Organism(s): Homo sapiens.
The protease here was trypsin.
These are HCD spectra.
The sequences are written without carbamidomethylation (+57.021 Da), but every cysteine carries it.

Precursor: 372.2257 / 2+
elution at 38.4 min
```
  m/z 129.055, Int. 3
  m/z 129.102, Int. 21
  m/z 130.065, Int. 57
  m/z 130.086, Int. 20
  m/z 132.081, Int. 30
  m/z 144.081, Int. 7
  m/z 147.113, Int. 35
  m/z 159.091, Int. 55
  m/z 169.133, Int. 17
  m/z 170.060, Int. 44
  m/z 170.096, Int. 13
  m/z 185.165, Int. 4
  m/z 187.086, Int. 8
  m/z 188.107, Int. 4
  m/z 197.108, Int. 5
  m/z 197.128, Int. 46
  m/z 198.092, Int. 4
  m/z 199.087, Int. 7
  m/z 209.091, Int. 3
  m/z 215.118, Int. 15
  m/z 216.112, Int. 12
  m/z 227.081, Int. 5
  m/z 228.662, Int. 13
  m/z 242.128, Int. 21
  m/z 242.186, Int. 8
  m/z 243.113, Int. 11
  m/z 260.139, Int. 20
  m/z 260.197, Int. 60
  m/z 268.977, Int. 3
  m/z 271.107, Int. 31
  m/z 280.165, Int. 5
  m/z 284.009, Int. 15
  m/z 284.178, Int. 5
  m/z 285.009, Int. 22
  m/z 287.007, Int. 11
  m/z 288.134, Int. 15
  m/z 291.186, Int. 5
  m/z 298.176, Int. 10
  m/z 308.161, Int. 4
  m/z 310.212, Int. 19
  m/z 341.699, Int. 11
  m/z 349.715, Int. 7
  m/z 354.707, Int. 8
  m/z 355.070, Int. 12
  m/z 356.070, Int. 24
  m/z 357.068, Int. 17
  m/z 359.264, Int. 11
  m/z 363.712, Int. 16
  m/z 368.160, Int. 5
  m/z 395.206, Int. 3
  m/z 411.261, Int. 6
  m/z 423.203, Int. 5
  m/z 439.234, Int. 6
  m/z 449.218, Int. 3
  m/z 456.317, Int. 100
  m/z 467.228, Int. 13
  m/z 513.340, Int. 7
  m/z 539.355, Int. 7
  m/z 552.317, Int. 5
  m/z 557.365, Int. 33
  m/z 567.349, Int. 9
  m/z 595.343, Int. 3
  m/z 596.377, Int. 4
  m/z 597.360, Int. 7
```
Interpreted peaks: y1+ +K (147.11) | y2+ +I (260.20) | y3+ +V (359.26) | y4+ +P (456.32) | y4++ (228.66) | y5+ +T (557.37) | b2+ +WT (288.13) | y1-H2O+ (129.10) | y1-NH3+ (130.09) | y2-H2O+ (242.19) | y5-H2O+ (539.36) | a2+ (260.14) | parent-NH3++ (363.71) | int TPV-H2O (280.17) | int TPV (298.18) | int PVI (310.21) | int TPVI (411.26) | Imm-W (159.09)
What it could be: {"WTPVIK": "very strong"}
Mass error: -1.2 ppm
Explained intensity: 45%
Cleavages seen: 5 of 5
Protein: Syntaxin-binding protein 2 (STXBP2, Q15833)
Position in protein: 475-480
Observed mass: 742.437 Da